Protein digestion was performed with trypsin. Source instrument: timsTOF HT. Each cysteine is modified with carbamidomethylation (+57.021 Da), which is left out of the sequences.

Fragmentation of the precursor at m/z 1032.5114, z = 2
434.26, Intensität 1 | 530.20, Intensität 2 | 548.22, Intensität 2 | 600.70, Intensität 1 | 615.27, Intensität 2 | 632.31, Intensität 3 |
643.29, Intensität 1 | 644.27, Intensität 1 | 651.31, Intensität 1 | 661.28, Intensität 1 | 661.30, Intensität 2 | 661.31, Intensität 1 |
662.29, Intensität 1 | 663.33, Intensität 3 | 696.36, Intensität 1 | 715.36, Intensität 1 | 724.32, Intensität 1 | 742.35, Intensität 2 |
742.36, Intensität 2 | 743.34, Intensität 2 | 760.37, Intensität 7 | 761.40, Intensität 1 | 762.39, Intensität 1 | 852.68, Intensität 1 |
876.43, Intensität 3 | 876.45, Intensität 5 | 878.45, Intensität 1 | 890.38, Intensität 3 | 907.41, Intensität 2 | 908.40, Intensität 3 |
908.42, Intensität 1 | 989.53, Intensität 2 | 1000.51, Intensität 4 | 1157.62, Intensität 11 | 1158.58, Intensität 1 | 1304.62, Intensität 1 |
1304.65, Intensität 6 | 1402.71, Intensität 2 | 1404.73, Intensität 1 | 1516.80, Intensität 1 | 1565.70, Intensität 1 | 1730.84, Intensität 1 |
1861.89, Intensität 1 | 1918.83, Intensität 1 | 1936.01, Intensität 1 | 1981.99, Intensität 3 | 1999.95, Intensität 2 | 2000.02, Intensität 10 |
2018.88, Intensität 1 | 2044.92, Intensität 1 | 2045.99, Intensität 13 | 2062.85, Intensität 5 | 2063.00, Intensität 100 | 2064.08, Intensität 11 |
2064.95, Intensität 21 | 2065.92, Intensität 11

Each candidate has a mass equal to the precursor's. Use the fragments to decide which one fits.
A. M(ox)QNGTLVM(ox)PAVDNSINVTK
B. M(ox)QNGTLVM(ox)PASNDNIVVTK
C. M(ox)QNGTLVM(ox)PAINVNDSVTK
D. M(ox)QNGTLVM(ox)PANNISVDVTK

The answer is M(ox)QNGTLVM(ox)PAINVNDSVTK, option C.

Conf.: confident, 99%
Identified fragments: 434.26 y4+ | 530.20 b5-H2O+ | 548.22 b5+ | 643.29 b6-H2O+ | 644.27 b6-NH3+ | 661.30 b6+ | 663.33 y6+ | 742.35 b7-H2O+ | 743.34 b7-NH3+ | 760.37 b7+ | 762.39 y7+ | 876.45 y8+ | 890.38 b8-NH3+ | 907.41 b8+ | 989.53 y9+ | 1000.51 precursor-CH4SO++ | 1157.62 y11+ | 1304.65 y12+ | 1516.80 y14+